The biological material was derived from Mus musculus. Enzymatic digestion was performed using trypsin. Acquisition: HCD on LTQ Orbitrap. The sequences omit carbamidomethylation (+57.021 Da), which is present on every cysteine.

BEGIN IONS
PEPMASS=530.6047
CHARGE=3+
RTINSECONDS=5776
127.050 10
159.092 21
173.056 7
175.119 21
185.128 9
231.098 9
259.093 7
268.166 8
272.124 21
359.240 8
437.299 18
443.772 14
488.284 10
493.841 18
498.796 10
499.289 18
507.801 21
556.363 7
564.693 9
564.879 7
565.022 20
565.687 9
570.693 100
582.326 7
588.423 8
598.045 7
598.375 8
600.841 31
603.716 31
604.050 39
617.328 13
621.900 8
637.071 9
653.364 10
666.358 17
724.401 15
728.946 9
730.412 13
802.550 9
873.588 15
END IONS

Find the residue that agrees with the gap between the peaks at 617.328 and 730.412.
The residue matching the gap of 113.084 is leucine or isoleucine (L/I), residue mass 113.084.

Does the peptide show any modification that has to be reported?
Yes. To report: dimethylation on K6.

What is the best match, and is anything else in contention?
EEMWQK(me2)IEELAR (0.90)

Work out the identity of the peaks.
159.092: imm W | 175.119: y1 | 231.098: a2 | 259.093: b2 | 359.240: y3 | 443.772: y7²⁺ | 488.284: y4 | 498.796: y8-H2O²⁺ | 499.289: y8-NH3²⁺ | 507.801: y8²⁺ | 600.841: y9²⁺ | 617.328: y5 | 666.358: y10²⁺ | 730.412: y6

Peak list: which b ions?
b2.